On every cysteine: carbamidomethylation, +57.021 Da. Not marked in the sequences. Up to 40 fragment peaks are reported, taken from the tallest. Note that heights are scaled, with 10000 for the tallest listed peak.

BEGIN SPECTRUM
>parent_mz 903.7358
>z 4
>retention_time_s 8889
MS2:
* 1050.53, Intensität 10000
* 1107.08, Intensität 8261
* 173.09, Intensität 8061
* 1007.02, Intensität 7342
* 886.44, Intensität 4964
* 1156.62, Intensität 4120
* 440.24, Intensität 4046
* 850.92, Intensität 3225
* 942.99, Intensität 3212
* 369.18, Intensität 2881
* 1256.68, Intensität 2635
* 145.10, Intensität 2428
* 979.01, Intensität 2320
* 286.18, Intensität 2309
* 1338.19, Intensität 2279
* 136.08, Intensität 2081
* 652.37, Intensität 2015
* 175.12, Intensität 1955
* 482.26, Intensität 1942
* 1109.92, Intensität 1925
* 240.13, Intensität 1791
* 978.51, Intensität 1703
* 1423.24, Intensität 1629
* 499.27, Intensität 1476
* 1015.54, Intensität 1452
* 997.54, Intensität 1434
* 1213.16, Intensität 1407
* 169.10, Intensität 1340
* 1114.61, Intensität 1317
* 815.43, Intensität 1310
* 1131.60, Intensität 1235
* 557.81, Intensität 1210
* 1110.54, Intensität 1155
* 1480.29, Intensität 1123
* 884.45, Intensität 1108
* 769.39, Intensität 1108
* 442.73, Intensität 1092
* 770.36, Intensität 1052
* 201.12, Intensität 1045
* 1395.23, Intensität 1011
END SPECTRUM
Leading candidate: TALPAAELGLYSLVLSGALAYAGRGLLEASQDGAHR, almost certain, 99%
Modified residues: none
Share of listed intensity explained: 82%
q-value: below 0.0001
Observed mass: 3610.914 Da
Residues whose order the peaks leave open: T1-A2, P4-L8, G9-L10, A22-A29, S30-D32, G33-H35
Assigned peaks:
| m/z | ion |
|---|---|
| 175.12 | y1 |
| 440.24 | y4 |
| 770.36 | y7 |
| 769.39 | y15^2 |
| 850.92 | y16^2 |
| 886.44 | y17^2 |
| 942.99 | y18^2 |
| 978.51 | y19^2 |
| 1007.02 | y20^2 |
| 1050.53 | y21^2 |
| 1107.08 | y22^2 |
| 1156.62 | y23^2 |
| 1213.16 | y24^2 |
| 1256.68 | y25^2 |
| 1338.19 | y26^2 |
| 1423.24 | y28^2 |
| 173.09 | b2 |
| 286.18 | b3 |
| 145.10 | a2 |
| 169.10 | internal PA |
| 201.12 | internal SL |
| 240.13 | internal PAA |
| 369.18 | internal PAAE |
| 482.26 | internal PAAEL |
| 136.08 | imm Y |
| 979.01 | y19^2+i |

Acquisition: This one is from Mus musculus. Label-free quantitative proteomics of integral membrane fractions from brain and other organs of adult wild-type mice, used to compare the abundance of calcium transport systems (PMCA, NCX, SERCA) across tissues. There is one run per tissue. Conditions of this sample: genotype: wild type; material: skeletal muscle; extract: integral membrane fraction (carbonate-extracted); time: adult. Enzyme: trypsin.